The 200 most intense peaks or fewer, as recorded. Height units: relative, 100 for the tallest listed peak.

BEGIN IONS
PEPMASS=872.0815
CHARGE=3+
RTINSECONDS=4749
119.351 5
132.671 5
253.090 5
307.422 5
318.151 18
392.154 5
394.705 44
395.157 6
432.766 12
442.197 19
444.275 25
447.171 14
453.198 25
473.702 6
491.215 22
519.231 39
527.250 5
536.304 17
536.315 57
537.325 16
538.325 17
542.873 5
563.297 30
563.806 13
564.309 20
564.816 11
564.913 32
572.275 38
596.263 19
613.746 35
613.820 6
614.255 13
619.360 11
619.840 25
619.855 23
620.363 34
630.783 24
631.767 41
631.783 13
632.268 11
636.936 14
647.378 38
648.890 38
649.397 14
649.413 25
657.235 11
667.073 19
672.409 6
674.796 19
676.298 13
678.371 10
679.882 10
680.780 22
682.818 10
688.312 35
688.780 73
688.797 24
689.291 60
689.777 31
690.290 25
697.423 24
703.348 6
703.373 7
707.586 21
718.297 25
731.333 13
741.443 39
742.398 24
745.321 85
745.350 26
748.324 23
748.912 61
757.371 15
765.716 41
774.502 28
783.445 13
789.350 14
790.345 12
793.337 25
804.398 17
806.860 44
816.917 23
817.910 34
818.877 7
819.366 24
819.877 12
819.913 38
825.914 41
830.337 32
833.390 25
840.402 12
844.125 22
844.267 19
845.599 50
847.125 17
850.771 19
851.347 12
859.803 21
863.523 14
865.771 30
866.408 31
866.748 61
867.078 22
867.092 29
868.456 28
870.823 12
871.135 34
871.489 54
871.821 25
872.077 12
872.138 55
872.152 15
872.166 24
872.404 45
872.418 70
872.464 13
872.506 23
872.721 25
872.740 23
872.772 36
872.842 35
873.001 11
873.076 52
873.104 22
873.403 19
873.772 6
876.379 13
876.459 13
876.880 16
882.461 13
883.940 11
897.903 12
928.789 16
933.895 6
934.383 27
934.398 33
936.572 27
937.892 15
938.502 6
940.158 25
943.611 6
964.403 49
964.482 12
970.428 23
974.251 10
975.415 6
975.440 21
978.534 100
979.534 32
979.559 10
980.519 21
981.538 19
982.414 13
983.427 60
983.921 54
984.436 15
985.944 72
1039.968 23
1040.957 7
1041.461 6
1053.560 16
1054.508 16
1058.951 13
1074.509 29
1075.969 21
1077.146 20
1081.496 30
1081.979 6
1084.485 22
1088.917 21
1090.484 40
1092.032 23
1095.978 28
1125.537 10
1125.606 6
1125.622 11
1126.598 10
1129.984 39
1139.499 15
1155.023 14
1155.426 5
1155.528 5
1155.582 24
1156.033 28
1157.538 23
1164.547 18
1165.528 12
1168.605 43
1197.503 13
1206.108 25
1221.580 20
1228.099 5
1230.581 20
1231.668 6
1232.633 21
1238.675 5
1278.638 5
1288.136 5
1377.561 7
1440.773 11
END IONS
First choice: SM(ox)EQKETNPEADLFDDVITFIR
Confidence: 0.90
Modified residues: oxidation on M2
Formula: C113H176N28O41S
Theoretical neutral mass: 2613.2268 Da
Share of listed intensity explained: 21%
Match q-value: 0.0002
Protein: Complement component C9 (C9, A0A3Q1MU98)
Protein positions: 371-392
Organism: Bos taurus
Order not shown by the fragments: S1-N8, P9-D12, F20-R22
Marked peaks: 473.702 is b8-H2O 2+, 491.215 is internal DLFD, 536.315 is y4, 563.297 is y9 2+, 619.840 is y10 2+, 649.413 is y5, 688.780 is b12 2+, 745.321 is b13 2+, 816.917 is y14-H2O 2+, 825.914 is y14 2+, 866.408 is precursor-NH3 3+, 866.748 is precursor-NH3 3+ iso1, 867.078 is precursor-NH3 3+ iso2, 872.077 is precursor 3+, 876.379 is b15 2+, 876.880 is b15 2+ iso1, 933.895 is b16 2+, 964.403 is b8, 978.534 is y8, 979.534 is y8 iso1, 983.427 is b17 2+, 983.921 is b17 2+ iso1, 1039.968 is b18 2+, 1081.496 is b19-H2O 2+, 1081.979 is b19-NH3 2+, 1090.484 is b19 2+, 1125.606 is y9, 1155.023 is b20-H2O 2+, 1155.528 is b20-H2O 2+ iso1, 1238.675 is y10

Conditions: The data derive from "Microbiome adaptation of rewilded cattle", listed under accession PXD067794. The sample was prepared from Bos taurus. Recorded for this sample: material: feces; setting: rewilded free-ranging herd, forest and coastal foraging; extract: microbial cell protein, in-gel tryptic digest. Proteolysis was carried out with trypsin. Instrument of acquisition: timsTOF Pro.